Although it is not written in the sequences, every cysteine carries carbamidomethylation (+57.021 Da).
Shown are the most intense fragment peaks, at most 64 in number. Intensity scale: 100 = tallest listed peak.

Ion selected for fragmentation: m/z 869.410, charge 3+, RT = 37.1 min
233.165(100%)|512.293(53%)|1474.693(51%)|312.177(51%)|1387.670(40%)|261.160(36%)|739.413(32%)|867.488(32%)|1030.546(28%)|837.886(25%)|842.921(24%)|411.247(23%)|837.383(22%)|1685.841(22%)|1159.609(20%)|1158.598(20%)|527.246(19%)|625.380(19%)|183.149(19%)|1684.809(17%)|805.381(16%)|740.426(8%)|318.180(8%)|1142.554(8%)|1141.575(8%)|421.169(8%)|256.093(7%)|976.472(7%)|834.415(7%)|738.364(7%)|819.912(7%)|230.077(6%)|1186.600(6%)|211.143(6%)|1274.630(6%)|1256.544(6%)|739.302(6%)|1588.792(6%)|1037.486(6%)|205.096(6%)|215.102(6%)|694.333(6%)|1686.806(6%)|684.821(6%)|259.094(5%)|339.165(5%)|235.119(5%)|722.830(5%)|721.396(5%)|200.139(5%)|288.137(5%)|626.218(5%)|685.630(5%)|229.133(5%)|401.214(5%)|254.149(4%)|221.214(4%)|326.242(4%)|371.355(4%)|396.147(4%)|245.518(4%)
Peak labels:
a2: 233.165
y4: 512.293
y13: 1474.693
y2: 312.177
y12: 1387.670
b2: 261.160
y6: 739.413
y7: 867.488
y8: 1030.546
y15++: 842.921
y3: 411.247
y9 13C: 1159.609
y9: 1158.598
internal PLSGGD: 527.246
y5: 625.380
internal PL-CO: 183.149
y15: 1684.809
b3: 318.180
y9-NH3: 1141.575
internal FGTD: 421.169
y15-NH3++: 834.415
internal GGD: 230.077
internal PL: 211.143
internal FG: 205.096
y12++: 694.333
y6-H2O: 721.396
b4-H2O: 401.214
Best candidate: LFGTDGTDN(+0.98)PLSGGDQYQNITVHR
Confidence: 0.90
Other candidates: LFGTDGTDNPLSGGDQYQNITVHR selected as M+1 (0.10)
Mods: deamidation on N9
Molecular formula: C111H168N32O41
Monoisotopic mass: 2605.2045 Da
Bond coverage: 13 of 23
Protein match: X-ray repair cross-complementing protein 5 (XRCC5, P13010)
Location: 58-81
Organism: Homo sapiens
Order not shown by the fragments: L1-F2, T4-N9, P10-L11, G13-D15, H23-R24

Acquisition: Taxonomy: Homo sapiens. Conditions of this sample: material: lung tissue; clinical group: lung squamous cell carcinoma tumor; method: label-free LC-MS/MS, Q Exactive, basic reversed-phase fractionation; fraction: bRPLC fraction 11. Note that fragmentation was by HCD.